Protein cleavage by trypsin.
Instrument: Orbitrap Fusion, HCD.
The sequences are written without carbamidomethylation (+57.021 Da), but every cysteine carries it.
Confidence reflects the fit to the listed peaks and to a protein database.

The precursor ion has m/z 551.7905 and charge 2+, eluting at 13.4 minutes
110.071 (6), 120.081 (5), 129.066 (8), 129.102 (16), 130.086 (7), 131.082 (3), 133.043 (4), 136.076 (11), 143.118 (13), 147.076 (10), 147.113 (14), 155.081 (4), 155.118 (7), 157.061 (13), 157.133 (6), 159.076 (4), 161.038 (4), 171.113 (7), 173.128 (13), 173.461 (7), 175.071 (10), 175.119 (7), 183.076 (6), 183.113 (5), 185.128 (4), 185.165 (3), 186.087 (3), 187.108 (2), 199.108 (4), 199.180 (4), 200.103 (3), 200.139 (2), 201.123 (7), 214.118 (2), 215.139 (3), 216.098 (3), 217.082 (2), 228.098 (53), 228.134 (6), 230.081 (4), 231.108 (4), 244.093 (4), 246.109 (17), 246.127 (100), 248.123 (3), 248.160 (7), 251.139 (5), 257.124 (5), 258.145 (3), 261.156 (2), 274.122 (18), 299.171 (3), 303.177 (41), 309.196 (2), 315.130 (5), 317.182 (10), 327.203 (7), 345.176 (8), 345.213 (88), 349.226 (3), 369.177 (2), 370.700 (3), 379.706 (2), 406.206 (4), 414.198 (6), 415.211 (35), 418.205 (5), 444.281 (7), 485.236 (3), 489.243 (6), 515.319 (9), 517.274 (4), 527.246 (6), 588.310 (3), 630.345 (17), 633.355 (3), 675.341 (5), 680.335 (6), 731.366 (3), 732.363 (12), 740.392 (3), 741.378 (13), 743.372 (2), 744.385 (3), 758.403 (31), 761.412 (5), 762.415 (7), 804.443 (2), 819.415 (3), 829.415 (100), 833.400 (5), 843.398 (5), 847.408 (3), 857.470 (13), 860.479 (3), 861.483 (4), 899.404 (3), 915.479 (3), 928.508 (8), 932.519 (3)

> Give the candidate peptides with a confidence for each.
  SSAVQDAVPTK (99%)

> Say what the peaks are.
y1 +K = 147.113, y2 +T = 248.160, y3 +P = 345.213, y4 +V = 444.281, y5 +A = 515.319, y6 +D = 630.345, y7 +Q = 758.403, y7++ = 379.706, y8 +V = 857.470, y9 +A = 928.508, b2 +SS = 175.071, b3 +A = 246.109, b4 +V = 345.176, y1-H2O = 129.102, y1-NH3 = 130.086, y3-H2O = 327.203, y7-H2O = 740.392, y7-NH3 = 741.378, y7-H2O++ = 370.700, b2-H2O = 157.061, b3-H2O = 228.098, a2 = 147.076, a4 = 317.182, int. SAV = 258.145, int. AVQ = 299.171, int. QDA = 315.130, int. AVQD = 414.198

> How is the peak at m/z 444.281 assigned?
The peak at m/z 444.281 is y4: the last 4 residues (VPTK), charge 1+.

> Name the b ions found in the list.
b2, b3 and b4.

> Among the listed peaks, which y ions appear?
y1, y2, y3, y4, y5, y6, y7, y8 and y9.